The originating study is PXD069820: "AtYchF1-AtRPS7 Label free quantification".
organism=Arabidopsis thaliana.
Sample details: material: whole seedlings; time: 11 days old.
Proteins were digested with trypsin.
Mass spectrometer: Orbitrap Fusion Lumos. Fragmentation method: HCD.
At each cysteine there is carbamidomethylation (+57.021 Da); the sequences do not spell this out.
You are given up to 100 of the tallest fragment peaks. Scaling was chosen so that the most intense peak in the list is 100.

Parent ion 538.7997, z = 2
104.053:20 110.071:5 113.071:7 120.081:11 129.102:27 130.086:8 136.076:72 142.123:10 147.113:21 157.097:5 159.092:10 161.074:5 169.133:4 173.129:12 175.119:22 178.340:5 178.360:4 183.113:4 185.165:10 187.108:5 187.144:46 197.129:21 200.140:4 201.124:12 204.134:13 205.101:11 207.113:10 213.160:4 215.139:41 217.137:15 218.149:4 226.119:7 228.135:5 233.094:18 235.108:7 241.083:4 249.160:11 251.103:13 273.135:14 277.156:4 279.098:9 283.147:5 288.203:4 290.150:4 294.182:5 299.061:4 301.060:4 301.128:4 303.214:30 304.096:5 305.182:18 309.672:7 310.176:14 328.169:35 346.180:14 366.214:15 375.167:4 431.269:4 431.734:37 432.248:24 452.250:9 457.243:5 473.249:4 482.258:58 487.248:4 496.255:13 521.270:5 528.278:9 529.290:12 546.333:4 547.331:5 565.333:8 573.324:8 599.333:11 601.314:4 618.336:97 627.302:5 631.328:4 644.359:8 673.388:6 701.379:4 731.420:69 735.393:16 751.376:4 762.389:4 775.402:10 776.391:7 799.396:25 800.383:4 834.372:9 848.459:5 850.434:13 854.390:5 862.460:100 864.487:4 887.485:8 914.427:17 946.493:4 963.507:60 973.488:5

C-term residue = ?
Arginine, written R.

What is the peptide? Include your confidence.
ITMIWEKR
Reliability: high

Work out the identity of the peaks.
104.053 M immonium; 159.092 W immonium; 175.119 y1; 187.144 a2; 197.129 b2-H2O; 205.101 internal TM-CO; 215.139 b2; 233.094 internal TM; 303.214 y2; 309.672 y4^2; 328.169 b3-H2O; 346.180 b3; 366.214 y5^2; 431.734 y6^2; 473.249 y7-H2O^2; 482.258 y7^2; 601.314 y4-NH3; 618.336 y4; 731.420 y5; 862.460 y6; 963.507 y7

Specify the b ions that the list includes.
b2 and b3.

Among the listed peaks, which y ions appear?
y1, y2, y4, y5, y6 and y7.